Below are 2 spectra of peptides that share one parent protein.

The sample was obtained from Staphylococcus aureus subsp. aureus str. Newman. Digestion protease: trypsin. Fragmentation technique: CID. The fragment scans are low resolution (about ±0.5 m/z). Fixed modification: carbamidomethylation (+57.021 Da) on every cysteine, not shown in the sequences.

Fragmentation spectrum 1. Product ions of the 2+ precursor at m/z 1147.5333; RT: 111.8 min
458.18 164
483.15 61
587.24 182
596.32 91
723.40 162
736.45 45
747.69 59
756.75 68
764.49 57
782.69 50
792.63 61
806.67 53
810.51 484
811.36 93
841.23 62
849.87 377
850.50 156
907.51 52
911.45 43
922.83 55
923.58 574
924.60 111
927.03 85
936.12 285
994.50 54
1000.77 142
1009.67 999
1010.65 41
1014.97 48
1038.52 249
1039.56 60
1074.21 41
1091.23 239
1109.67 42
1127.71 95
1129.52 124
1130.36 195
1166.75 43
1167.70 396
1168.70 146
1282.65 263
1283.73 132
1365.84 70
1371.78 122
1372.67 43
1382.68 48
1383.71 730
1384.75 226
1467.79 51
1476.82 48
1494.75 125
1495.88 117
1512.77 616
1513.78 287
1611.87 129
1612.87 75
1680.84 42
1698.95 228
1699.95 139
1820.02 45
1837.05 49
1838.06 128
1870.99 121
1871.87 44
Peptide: LYFGDSVETDEDISK(+8.01)EWSR(+10.01)
P(correct): 99%
Labelled peaks:
- y17 2+, 1009.67
- y11, 1383.71
- y12, 1512.77
- y7, 923.58
- y6, 810.51
- y9, 1167.70
- y14 2+, 849.87
- y12 13C, 1513.78
- y16 2+, 936.12
- y10, 1282.65
- y8, 1038.52
- y18 2+, 1091.23
- y14, 1698.95
- y11 13C, 1384.75
- y4, 587.24
- y3, 458.18
- y5, 723.40
- y9 13C, 1168.70
- y14 13C, 1699.95
- y10 13C, 1283.73
- y13, 1611.87
- y12-H2O, 1494.75
- y16, 1870.99
- y12-H2O 13C, 1495.88
- y7 13C, 924.60
- y6 13C, 811.36
- b5, 596.32
- y16-H2O 2+, 927.03
- y13 13C, 1612.87
- y11-H2O, 1365.84
- y8 13C, 1039.56
- b7-H2O, 764.49
- b9-H2O, 994.50
- y13 2+, 806.67
- y15 2+, 907.51
- b16, 1837.05
- y16 13C, 1871.87
- b8, 911.45
- y14-H2O, 1680.84
- b10-H2O, 1109.67

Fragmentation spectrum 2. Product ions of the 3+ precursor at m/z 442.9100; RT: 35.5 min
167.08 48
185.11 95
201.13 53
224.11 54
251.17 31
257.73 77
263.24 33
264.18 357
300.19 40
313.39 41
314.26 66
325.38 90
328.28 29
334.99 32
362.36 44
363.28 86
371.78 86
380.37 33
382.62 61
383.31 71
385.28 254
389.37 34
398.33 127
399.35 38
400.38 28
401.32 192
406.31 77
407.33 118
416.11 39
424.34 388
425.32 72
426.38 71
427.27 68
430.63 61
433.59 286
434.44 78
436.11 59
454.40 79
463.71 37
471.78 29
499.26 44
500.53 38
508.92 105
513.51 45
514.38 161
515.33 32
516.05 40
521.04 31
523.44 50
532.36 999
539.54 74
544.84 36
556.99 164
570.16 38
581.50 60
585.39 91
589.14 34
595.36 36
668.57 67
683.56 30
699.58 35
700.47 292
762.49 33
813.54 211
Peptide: R(+10.01)PHILDAETEK(+8.01)
P(correct): 98%
Labelled peaks:
- y9 2+, 532.36
- b2, 264.18
- y6, 700.47
- y3, 385.28
- b7 or y7, 813.54
- b3, 401.32
- y4 or b4, 514.38
- b7-H2O 2+ or y7-H2O 2+, 398.33
- y7 2+ or b7 2+, 407.33
- y5, 585.39
- b6 2+, 371.78
- b3-H2O, 383.31

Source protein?
Oligopeptidase F (NWMN_0870, A0A0H3KBV6).

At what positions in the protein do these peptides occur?
RPHILDAETEK (150-160), LYFGDSVETDEDISKEWSR (496-514).

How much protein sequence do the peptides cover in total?
They cover 5% of the protein, 30 of its 602 residues.